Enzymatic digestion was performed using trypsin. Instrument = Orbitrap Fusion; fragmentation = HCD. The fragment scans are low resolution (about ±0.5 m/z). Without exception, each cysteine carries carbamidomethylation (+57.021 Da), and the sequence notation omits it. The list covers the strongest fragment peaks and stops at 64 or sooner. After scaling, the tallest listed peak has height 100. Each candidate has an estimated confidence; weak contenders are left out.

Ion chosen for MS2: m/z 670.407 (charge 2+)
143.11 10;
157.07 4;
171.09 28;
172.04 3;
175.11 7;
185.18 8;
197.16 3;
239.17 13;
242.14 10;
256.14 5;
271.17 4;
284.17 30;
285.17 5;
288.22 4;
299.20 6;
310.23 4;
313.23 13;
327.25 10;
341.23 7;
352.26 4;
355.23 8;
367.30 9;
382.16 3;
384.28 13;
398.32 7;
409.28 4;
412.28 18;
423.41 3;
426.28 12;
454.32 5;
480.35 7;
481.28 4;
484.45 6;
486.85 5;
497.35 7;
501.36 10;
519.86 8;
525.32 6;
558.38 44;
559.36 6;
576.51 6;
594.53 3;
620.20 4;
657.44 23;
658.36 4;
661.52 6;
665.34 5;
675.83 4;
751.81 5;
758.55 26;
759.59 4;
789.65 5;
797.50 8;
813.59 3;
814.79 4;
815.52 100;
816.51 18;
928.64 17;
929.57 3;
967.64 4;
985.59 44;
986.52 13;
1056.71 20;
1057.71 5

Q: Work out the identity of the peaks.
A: y1 = 175.11 | y2 = 288.22 | y5 = 501.36 | y6 = 558.38 | y7 = 657.44 | y8 = 758.55 | y9 = 815.52 | y10 = 928.64 | y11 = 985.59 | y12 = 1056.71 | b2 = 171.09 | b3 = 284.17 | b4 = 355.23 | b5 = 412.28 | b6 = 525.32 | y1-H2O = 157.07 | y2-NH3 = 271.17 | y4-H2O = 426.28 | y9-H2O = 797.50 | y11-H2O = 967.64 | b8-H2O = 665.34 | a2 = 143.11 | a4 = 327.25 | a5 = 384.28 | a6 = 497.35 | precursor-H2O²⁺ = 661.52 | y6 13C = 559.36 | y7 13C = 658.36 | y8 13C = 759.59 | y9 13C = 816.51 | y10 13C = 929.57 | y11 13C = 986.52 | y12 13C = 1057.71

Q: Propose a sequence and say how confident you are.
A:
#1 VALAGLGTVGGGVIR (0.99)

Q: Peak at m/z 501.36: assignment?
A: The peak at m/z 501.36 comes from y5, that is, the last 5 residues (GGVIR), charge 1+.

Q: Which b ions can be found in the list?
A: b2, b3, b4, b5 and b6.

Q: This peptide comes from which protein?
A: Homoserine dehydrogenase (N4G62_08580, A0ABU5LQ63, Sphingomonas sanguinis), residues 7 to 21 (shared; other genes: 4).

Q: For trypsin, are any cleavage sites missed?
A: There are none.